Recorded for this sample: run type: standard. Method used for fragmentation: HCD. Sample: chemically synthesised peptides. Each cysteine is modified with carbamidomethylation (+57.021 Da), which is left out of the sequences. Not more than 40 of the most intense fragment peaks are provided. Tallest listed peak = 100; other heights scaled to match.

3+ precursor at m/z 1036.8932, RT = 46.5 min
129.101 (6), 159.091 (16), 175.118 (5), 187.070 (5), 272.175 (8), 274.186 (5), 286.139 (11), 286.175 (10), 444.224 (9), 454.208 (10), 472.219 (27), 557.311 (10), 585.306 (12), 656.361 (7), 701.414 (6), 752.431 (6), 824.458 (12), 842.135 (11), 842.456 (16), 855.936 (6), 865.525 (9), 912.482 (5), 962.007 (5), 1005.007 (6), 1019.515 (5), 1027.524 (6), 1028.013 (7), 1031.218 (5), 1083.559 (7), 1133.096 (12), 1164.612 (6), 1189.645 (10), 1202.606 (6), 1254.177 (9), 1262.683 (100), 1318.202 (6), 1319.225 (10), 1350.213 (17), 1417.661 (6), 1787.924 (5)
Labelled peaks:
129.10,y1-H2O
159.09,Imm-W
187.07,b2
286.14,b3
444.22,a4
454.21,b4-H2O
472.22,b4
585.31,b5
701.41,y6
1031.22,precursor-NH3+++
1164.61,y20++
1254.18,b22++
1262.68,y22++
1319.23,y23++
Best match: EGVWIPVSLHRPWESSPSIHIVNEVLK
Confidence: 0.90
Mods: none | Precursor error: +0.7 ppm | Share of listed intensity explained: 53% | Order not shown by the fragments: E1-G2, P6-V7, S8-I21, N23-K27